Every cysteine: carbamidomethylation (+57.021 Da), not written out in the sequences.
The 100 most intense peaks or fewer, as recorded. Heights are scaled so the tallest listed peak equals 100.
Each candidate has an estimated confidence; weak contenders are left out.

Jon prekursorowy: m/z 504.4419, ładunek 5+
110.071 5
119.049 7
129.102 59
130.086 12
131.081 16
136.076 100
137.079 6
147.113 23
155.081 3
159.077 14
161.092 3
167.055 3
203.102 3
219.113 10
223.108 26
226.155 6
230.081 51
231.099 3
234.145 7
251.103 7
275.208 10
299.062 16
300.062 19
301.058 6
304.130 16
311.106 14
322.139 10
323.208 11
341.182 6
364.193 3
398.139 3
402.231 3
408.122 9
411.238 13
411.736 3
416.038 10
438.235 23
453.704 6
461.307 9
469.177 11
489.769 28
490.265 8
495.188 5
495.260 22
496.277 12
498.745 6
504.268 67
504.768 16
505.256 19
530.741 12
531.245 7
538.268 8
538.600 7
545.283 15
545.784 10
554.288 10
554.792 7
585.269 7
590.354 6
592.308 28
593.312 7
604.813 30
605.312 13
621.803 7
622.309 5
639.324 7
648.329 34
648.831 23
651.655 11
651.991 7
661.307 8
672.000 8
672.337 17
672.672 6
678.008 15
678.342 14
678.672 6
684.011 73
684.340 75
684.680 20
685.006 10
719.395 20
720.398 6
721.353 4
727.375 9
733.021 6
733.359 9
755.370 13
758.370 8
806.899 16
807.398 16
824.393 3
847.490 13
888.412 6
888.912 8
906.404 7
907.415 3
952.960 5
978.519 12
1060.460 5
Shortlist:
  ASYM(+15.99)PPKDPGYSTEMKEESVKK (firm)
Modifications: oxidation on M4; Calculated monoisotopic mass: 2517.1767 Da; Precursor error: -1.4 ppm; Intensity explained: 69%; Bond coverage: 17 of 21; Source protein: Mitochondrial enolase superfamily member 1 (ENOSF1, Q7L5Y1); Residues: 404-425; Organism: Homo sapiens; Precursor neutral mass: 2517.173 Da; Order taken from the database: A1-S2, P6-D8, S19-V20
Matched peaks: 147.113 [y1]; 275.208 [y2]; 461.307 [y4]; 590.354 [y5]; 719.395 [y6]; 847.490 [y7]; 978.519 [y8]; 489.769 [y8++]; 554.288 [y9++]; 604.813 [y10++]; 648.329 [y11++]; 758.370 [y13++]; 806.899 [y14++]; 538.268 [y14+++]; 651.655 [y17+++]; 684.011 [y18+++]; 733.021 [y19+++]; 159.077 [b2]; 322.139 [b3]; 469.177 [b4]; 906.404 [b8]; 453.704 [b8++]; 530.741 [b10++]; 129.102 [y1-H2O]; 130.086 [y1-NH3]; 545.283 [y9-H2O++]; 639.324 [y11-H2O++]; 721.353 [y12-NH3++]; 304.130 [b3-H2O]; 727.375 [b7-CH4SO]; 131.081 [a2]; 155.081 [internal-PG]; 203.102 [internal-TE-CO]; 223.108 [internal-SY-CO]; 226.155 [internal-PK]; 231.099 [internal-TE]; 251.103 [internal-SY]; 311.106 [internal-YM(+15.99)]; 323.208 [internal-PPK]; 341.182 [internal-PKD]; 398.139 [internal-SYM(+15.99)]; 438.235 [internal-PPKD]; 495.188 [internal-SYM(+15.99)P]; 495.260 [internal-PKDPG]; 592.308 [internal-PPKDPG]; 136.076 [imm Y]; 137.079 [imm Y M+1]; 531.245 [b10++ M+1]; 538.600 [y14+++ M+1]; 545.784 [y9-H2O++ M+1]; 554.792 [y9++ M+1]; 593.312 [internal-PPKDPG M+1]; 605.312 [y10++ M+1]; 648.831 [y11++ M+1]; 651.991 [y17+++ M+1]; 684.340 [y18+++ M+1]; 684.680 [y18+++ M+2]; 720.398 [y6 M+1]; 733.359 [y19+++ M+1]; 807.398 [y14++ M+1]; 907.415 [b8 M+1]

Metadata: organism=Homo sapiens. Proteins were proteolysed with trypsin. Frag. method: HCD.